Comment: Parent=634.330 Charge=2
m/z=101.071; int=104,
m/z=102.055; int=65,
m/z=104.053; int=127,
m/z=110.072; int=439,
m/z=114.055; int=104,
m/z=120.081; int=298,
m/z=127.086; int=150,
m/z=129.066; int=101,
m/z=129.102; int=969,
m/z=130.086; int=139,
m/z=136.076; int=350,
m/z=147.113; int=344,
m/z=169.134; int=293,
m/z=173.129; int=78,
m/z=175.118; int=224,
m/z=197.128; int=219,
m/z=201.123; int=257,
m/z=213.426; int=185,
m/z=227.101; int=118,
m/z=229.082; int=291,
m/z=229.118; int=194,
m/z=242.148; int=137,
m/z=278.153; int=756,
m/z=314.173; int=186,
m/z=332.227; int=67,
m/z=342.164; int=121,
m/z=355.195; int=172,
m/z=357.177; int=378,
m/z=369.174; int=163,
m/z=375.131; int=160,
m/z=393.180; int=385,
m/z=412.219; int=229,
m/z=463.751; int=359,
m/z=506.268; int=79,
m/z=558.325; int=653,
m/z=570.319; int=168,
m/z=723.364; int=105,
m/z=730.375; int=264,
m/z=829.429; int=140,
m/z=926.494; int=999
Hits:
- [+42.0106]-ADIPVGDPEKGK, probability 99%
Formula: C55H90N14O20 | Explained intensity: 52% | Bonds covered: 7 of 11 | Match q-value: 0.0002 | From protein: Cytochrome c domain-containing protein (DPMN_149556, A0A9D4FHL8) | Species: Dreissena polymorpha | Order not shown by the fragments: P4-V5, G6-D7, P8-E9, K10-G11
Fragment assignments:
m/z=101.071; int=104; ann=?,
m/z=102.055; int=65; ann=imm E,
m/z=104.053; int=127; ann=?,
m/z=110.072; int=439; ann=?,
m/z=114.055; int=104; ann=b1,
m/z=120.081; int=298; ann=?,
m/z=127.086; int=150; ann=?,
m/z=129.066; int=101; ann=?,
m/z=129.102; int=969; ann=y1-H2O,
m/z=130.086; int=139; ann=y1-NH3,
m/z=136.076; int=350; ann=?,
m/z=147.113; int=344; ann=y1,
m/z=169.134; int=293; ann=?,
m/z=173.129; int=78; ann=?,
m/z=175.118; int=224; ann=?,
m/z=197.128; int=219; ann=?,
m/z=201.123; int=257; ann=?,
m/z=213.426; int=185; ann=?,
m/z=227.101; int=118; ann=?,
m/z=229.082; int=291; ann=b2,
m/z=229.118; int=194; ann=?,
m/z=242.148; int=137; ann=?,
m/z=278.153; int=756; ann=?,
m/z=314.173; int=186; ann=a3,
m/z=332.227; int=67; ann=y3,
m/z=342.164; int=121; ann=b3,
m/z=355.195; int=172; ann=internal PEK,
m/z=357.177; int=378; ann=y7-NH3^2,
m/z=369.174; int=163; ann=internal PVGD,
m/z=375.131; int=160; ann=?,
m/z=393.180; int=385; ann=?,
m/z=412.219; int=229; ann=internal PEKG,
m/z=463.751; int=359; ann=y9^2,
m/z=506.268; int=79; ann=?,
m/z=558.325; int=653; ann=y5,
m/z=570.319; int=168; ann=?,
m/z=723.364; int=105; ann=?,
m/z=730.375; int=264; ann=y7,
m/z=829.429; int=140; ann=?,
m/z=926.494; int=999; ann=y9

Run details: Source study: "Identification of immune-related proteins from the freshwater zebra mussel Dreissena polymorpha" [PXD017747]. Sample from Dreissena polymorpha. The protein sample was treated with trypsin for digestion. Mass spectrometer: Q Exactive HF.